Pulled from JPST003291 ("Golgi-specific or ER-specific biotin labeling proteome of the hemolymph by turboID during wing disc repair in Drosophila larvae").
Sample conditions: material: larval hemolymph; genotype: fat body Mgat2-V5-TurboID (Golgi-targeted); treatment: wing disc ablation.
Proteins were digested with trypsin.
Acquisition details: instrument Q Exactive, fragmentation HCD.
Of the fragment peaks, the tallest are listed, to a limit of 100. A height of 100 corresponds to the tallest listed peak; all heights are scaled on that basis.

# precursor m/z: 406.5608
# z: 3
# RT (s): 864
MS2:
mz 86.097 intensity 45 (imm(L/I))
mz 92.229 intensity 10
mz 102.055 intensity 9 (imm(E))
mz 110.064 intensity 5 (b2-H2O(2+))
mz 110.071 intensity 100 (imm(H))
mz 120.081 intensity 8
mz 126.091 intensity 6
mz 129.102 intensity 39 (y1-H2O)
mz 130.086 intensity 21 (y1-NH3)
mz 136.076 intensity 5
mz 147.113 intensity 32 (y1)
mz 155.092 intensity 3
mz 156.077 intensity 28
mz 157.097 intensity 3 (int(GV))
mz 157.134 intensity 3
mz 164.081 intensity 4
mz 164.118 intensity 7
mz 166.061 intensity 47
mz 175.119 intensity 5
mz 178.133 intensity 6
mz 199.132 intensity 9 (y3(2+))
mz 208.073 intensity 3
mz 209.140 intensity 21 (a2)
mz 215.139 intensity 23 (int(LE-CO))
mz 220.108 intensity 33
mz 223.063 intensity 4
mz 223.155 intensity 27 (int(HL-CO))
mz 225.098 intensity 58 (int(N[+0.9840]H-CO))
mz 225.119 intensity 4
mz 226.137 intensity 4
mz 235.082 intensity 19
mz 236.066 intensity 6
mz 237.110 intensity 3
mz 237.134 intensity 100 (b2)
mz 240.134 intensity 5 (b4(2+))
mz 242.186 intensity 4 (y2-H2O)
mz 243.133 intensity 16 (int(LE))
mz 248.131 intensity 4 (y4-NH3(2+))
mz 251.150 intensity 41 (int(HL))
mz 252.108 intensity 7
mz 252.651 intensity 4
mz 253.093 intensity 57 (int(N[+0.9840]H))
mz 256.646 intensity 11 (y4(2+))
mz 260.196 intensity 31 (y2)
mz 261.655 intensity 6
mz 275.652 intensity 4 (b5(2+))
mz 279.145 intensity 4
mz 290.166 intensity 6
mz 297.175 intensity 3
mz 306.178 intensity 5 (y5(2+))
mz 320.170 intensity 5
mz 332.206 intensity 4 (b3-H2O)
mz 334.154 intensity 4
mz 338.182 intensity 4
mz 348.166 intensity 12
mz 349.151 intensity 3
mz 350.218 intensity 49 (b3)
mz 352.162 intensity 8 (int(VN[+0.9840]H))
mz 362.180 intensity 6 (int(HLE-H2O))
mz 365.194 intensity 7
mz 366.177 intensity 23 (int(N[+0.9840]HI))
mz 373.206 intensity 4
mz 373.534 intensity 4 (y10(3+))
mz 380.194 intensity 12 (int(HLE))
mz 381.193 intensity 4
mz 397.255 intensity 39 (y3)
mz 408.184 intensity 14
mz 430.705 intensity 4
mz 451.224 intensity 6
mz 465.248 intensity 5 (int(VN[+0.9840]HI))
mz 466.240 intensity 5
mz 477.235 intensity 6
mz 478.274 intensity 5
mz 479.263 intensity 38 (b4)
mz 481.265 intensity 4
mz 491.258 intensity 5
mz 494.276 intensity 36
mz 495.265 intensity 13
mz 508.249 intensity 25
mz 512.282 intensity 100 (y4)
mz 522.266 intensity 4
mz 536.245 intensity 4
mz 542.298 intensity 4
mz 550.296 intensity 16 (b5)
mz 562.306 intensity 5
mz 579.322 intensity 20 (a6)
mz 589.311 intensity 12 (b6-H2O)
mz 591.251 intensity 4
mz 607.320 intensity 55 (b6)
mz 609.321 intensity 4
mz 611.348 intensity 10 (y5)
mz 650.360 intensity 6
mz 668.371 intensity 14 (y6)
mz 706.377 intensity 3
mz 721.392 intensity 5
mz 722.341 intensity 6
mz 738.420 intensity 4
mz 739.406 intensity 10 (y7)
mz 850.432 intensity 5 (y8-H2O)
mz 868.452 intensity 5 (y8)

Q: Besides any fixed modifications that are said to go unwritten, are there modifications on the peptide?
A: Yes. Present: deamidation on N8.

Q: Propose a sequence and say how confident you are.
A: VHLEAGVN[+0.9840]HIK (near certain, 99%)